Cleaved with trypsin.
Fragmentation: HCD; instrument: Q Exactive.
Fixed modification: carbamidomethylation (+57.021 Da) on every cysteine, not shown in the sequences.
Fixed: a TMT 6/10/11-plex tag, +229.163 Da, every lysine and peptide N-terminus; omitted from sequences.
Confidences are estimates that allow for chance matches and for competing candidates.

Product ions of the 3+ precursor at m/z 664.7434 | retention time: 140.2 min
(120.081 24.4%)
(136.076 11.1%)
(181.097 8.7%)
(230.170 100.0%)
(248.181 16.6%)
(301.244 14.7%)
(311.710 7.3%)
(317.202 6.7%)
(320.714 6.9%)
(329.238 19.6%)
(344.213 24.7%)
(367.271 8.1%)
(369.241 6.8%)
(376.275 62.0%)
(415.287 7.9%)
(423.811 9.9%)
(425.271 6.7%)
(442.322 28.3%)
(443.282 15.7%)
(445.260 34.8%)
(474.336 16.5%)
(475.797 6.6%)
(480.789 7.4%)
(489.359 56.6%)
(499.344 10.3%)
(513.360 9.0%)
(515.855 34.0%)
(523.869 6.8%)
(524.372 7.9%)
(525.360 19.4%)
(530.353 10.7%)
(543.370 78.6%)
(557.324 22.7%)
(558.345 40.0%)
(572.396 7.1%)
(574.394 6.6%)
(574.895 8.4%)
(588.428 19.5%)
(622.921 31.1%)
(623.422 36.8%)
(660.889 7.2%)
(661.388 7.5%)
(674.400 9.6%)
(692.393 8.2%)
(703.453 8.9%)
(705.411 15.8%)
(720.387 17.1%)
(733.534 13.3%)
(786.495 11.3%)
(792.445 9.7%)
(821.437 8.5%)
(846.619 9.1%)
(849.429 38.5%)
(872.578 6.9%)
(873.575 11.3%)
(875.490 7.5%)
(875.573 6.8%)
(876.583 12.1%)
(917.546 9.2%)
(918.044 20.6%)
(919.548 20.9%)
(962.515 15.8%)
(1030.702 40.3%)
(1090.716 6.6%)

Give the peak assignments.
376.275 y1; 733.534 y2; 367.271 y2++; 846.619 y3; 423.811 y3++; 1030.702 y5; 515.855 y5++; 572.396 y6++; 344.213 b1; 443.282 b2; 557.324 b3; 720.387 b4; 849.429 b5; 962.515 b6; 425.271 b2-H2O; 415.287 a2; 692.393 a4; 821.437 a5; 136.076 immonium Y; 230.170 tag ion

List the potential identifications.
  NVNYEIPSLKK (99%)

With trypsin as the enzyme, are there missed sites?
Yes, 1; the enzyme did not cut after K10.

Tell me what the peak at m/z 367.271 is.
What appears at m/z 367.271 is y2++, namely the last 2 residues (KK), charge 2+.